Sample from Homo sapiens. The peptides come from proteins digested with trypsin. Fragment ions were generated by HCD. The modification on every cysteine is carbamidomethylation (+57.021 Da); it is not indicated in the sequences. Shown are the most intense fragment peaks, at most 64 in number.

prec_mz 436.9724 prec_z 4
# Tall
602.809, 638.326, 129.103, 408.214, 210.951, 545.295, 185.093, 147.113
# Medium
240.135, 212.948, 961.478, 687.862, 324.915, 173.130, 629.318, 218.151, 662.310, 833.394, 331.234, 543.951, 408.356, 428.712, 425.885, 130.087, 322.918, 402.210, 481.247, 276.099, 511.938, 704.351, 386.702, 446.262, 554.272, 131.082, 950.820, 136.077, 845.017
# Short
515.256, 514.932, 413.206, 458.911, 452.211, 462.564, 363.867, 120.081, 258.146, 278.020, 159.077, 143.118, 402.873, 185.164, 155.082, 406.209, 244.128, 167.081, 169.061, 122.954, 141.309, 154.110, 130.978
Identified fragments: 147.11 y1+ | 218.15 y2+ | 331.23 y3+ | 446.26 y4+ | 704.35 y6+ | 833.39 y7+ | 961.48 y8+ | 481.25 y8++ | 545.30 y9++ | 363.87 y9+++ | 602.81 y10++ | 402.21 y10+++ | 638.33 y11++ | 425.89 y11+++ | 687.86 y12++ | 458.91 y12+++ | 543.95 y15+++ | 408.21 y15++++ | 129.10 y1-H2O+ | 130.09 y1-NH3+ | 629.32 y11-H2O++ | 452.21 b5-H2O+ | 185.09 a2+ | 131.08 int GT-CO | 155.08 int PG | 159.08 int GT | 240.14 int KE-H2O | 244.13 int N[Deamidated]K | 258.15 int KE
ID: DPGTVAN[Deamidated]KKEEEDLAK [confident, 99%]
PTMs: deamidation on N7
Source protein: Signal transducing adapter molecule 1 (STAM, Q92783)
Organism: Homo sapiens
Neutral mass: 1743.860 Da